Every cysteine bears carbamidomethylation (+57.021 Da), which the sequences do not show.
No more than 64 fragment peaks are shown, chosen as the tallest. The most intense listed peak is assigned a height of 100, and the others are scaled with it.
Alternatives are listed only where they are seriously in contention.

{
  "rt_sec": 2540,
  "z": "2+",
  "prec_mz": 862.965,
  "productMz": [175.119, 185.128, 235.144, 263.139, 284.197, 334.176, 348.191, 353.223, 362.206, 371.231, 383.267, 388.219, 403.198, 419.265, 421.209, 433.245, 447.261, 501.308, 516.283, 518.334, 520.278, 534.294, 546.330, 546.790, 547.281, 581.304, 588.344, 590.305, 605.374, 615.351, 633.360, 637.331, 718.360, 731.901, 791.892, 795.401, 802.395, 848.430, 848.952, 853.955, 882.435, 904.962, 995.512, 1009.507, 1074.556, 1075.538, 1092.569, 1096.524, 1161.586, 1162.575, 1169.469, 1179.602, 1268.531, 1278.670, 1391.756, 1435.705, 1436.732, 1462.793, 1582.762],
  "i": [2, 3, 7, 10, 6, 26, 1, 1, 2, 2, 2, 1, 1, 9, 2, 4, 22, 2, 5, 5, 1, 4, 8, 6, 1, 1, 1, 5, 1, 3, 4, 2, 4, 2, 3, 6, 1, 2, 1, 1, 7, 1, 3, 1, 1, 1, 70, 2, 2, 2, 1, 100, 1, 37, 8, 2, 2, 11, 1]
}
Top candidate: YVALVSPLSGTSFIDR [99%]
Molecular formula: C79H125N19O24
Explained intensity: 88%
Bonds covered: 10 of 15
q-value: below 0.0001
From protein: Lipoprotein LpqB (FEAC_19450, A0A0D8FST7)
Species: Ferrimicrobium acidiphilum
Peak assignments: 175.12: y1 | 185.13: internal AL | 235.14: a2 | 263.14: b2 | 284.20: internal VAL | 334.18: b3 | 348.19: internal SFI | 371.23: internal ALVS | 383.27: internal VALV | 419.27: a4 | 447.26: b4 | 518.33: a5 | 546.33: b5 | 546.79: y10²⁺ | 581.30: y11-H2O²⁺ | 590.31: y11²⁺ | 615.35: b6-H2O | 633.36: b6 | 637.33: y5 | 731.90: y14²⁺ | 795.40: y7 | 853.96: parent-H2O²⁺ | 882.44: y8 | 995.51: y9 | 1074.56: y10-H2O | 1075.54: y10-NH3 | 1092.57: y10 | 1161.59: y11-H2O | 1162.58: y11-NH3 | 1179.60: y11 | 1278.67: y12 | 1391.76: y13 | 1462.79: y14

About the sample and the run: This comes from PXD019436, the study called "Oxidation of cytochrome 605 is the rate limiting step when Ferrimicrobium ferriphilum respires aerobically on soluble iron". The sample was taken from Ferrimicrobium acidiphilum DSM 19497. Sample conditions: strain: DSM 19497; material: cells. Digestion: trypsin. Measured on Orbitrap Fusion (HCD).